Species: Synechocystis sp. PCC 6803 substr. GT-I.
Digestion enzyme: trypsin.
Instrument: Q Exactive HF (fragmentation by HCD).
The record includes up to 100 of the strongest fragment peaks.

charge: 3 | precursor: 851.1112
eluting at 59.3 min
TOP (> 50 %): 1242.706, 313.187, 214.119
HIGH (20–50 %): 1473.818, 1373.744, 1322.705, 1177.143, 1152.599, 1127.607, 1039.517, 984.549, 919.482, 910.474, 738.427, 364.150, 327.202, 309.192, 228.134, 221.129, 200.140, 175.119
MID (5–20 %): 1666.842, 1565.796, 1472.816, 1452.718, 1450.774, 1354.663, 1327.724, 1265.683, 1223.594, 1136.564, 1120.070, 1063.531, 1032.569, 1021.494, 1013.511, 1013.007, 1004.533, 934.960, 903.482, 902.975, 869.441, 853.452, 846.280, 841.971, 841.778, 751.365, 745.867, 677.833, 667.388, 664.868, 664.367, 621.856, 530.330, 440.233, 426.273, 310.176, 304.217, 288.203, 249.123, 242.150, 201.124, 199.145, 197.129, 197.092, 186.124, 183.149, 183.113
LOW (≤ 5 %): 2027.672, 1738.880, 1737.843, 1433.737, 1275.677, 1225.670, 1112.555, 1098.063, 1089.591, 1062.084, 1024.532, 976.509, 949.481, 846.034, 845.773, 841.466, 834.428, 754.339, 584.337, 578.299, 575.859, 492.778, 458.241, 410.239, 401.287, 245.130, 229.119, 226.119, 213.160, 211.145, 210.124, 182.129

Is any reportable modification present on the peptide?
Yes, deamidation on N18.

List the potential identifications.
VNVLTGVMATDQGLIEGN(+0.98)AHELLR
Certainty: 99%
Competing matches: n/a

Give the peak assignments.
175.119 is y1 | 186.124 is a2 | 197.092 is b2-17 | 214.119 is b2 | 288.203 is y2 | 313.187 is b3 | 327.202 is int(NVL) | 401.287 is y3 | 426.273 is b4 | 530.330 is y4 | 584.337 is b6 | 667.388 is y5 | 738.427 is y6 | 853.452 is y7 | 869.441 is y16^2 | 910.474 is y8 | 934.960 is y17^2 | 1013.007 is y19^2 | 1013.511 is y19^2+i | 1039.517 is y9 | 1063.531 is y20^2 | 1120.070 is y21^2 | 1152.599 is y10 | 1265.683 is y11 | 1322.705 is y12 | 1433.737 is y13-17 | 1450.774 is y13 | 1565.796 is y14 | 1666.842 is y15

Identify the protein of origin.
Photosystem I biogenesis protein BtpA (btpA, P72966), residues 118 to 141.

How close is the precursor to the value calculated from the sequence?
Since the calculated m/z is 851.1110, the error works out to +0.2 ppm.